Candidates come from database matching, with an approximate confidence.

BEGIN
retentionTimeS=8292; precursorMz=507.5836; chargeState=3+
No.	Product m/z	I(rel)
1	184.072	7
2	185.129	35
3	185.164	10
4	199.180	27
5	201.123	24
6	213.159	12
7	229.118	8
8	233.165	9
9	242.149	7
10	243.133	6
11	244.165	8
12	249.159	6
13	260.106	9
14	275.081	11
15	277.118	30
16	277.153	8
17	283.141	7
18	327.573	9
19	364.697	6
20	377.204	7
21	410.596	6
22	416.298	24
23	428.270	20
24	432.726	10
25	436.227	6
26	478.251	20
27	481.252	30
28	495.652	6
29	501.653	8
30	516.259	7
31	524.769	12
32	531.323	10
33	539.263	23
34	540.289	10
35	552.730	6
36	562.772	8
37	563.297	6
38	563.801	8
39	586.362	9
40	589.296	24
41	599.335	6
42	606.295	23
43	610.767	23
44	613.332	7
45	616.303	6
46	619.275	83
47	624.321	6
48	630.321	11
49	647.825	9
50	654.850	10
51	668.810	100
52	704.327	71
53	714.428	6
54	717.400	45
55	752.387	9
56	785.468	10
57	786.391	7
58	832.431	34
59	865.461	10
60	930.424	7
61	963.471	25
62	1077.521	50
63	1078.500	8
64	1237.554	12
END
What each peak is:
ion	m/z
y3	416.30
y4	531.32
y5	717.40
y6	832.43
y7	963.47
y8	1077.52
y8²⁺	539.26
y9	1237.55
y9²⁺	619.28
y10²⁺	668.81
y11²⁺	704.33
b2	185.13
y9-NH3²⁺	610.77
internal VC[+57.0215]	260.11
internal C[+57.0215]N	275.08
What it could be:
1. LAVC[+57.0215]NMDWDRLK, 0.99
Modified residues: carbamidomethylation on C4 | Elemental formula: C65H105N19O19S2 | Mass error: +0.9 ppm | Matched intensity: 52% | Bond coverage: 9 of 11 | Source protein: ESF1 homolog (ESF1, Q9H501) | Species: Homo sapiens | Neutral mass: 1519.729 Da | Stretches of unproven order: R10-K12

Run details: Organism: Homo sapiens. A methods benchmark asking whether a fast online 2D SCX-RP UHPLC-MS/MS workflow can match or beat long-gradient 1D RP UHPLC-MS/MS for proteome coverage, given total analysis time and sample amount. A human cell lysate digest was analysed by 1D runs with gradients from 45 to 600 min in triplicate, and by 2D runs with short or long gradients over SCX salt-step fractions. The sample: material: cell lysate tryptic digest; method: 1D RP UHPLC-MS/MS, 360 min gradient. Peptides were generated by digestion with trypsin. Fragment ions were generated by HCD.